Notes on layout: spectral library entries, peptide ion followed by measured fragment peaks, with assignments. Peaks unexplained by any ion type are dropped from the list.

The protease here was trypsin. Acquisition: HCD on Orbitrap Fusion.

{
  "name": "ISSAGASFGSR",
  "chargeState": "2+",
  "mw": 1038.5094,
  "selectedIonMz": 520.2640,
  "ions": [[131.082, 0.10, "int. SA-CO"], [157.060, 0.03, "int. SS-H2O"], [159.077, 0.12, "int. SA"], [173.129, 0.51, "a2"], [175.071, 0.03, "int. SS"], [175.118, 0.05, "y1"], [183.113, 0.10, "b2-H2O"], [198.088, 0.11, "int. SAG-H2O"], [201.124, 0.54, "b2"], [216.098, 0.06, "int. SAG"], [262.152, 0.03, "y2"], [270.145, 0.32, "b3-H2O"], [287.135, 0.05, "int. SAGA"], [288.155, 0.05, "b3"], [319.172, 0.15, "y3"], [341.182, 0.13, "b4-H2O"], [411.198, 0.16, "y9-H2O++"], [466.241, 0.13, "y4"], [553.273, 0.44, "y5"], [624.309, 0.23, "y6"], [681.332, 0.95, "y7"], [752.369, 0.36, "y8"], [821.395, 0.04, "y9-H2O"], [839.400, 1.00, "y9"], [908.427, 0.06, "y10-H2O"], [926.435, 0.64, "y10"]]
}
Certainty: firm, 99%